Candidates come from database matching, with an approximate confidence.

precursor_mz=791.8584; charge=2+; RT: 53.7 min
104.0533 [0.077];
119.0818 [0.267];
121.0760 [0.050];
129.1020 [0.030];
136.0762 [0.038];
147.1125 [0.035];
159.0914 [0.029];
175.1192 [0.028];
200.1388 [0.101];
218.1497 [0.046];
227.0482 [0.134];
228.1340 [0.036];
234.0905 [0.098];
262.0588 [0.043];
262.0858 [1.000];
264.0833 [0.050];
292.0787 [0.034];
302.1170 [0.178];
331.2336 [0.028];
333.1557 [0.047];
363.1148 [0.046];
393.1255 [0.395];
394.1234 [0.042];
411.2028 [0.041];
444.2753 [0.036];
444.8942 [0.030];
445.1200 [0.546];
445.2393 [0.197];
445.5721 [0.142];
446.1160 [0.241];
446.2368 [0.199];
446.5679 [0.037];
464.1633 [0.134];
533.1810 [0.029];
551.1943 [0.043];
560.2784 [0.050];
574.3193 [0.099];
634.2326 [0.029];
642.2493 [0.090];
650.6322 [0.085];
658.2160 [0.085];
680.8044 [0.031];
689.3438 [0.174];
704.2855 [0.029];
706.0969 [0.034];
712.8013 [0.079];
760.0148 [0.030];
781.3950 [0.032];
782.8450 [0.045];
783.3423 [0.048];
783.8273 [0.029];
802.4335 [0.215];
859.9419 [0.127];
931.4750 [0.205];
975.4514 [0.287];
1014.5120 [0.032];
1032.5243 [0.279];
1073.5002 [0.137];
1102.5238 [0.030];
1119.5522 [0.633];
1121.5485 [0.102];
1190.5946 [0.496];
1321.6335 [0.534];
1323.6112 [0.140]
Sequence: TC(+57.02)MASTELDQDLAK
Est. probability: 99%
Modifications: carbamidomethylation on C2 | Monoisotopic mass: 1581.7015 Da | Explained intensity: 58% | Source protein: Neurofascin (Nfasc, P97685) | Neutral mass: 1581.702 Da
Peak assignments:
262.0858: b2+
1119.5522: y10+
1321.6335: y12+
1190.5946: y11+
393.1255: b3+
1032.5243: y9+
802.4335: y7+
931.4750: y8+
689.3438: y6+
464.1633: b4+
200.1388: y2-H2O+
574.3193: y5+
234.0905: a2+
104.0533: immonium M
264.0833: internal C(+57.02)M-CO
560.2784: y10++
783.3423: prec-NH3++
363.1148: internal C(+57.02)MA
218.1497: y2+
782.8450: prec-H2O++
551.1943: b5+
147.1125: y1+
292.0787: internal C(+57.02)M
1014.5120: y9-H2O+
129.1020: y1-H2O+
1102.5238: y10-NH3+
634.2326: b6-H2O+
533.1810: b5-H2O+
331.2336: y3+

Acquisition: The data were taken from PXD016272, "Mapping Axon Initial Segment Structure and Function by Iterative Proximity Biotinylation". Organism(s): Rattus norvegicus. Sample details: strain: Sprague-Dawley; material: primary hippocampal neurons; extract: streptavidin pull-down of biotinylated proteins. enzyme=trypsin. Fragment ions were generated by HCD.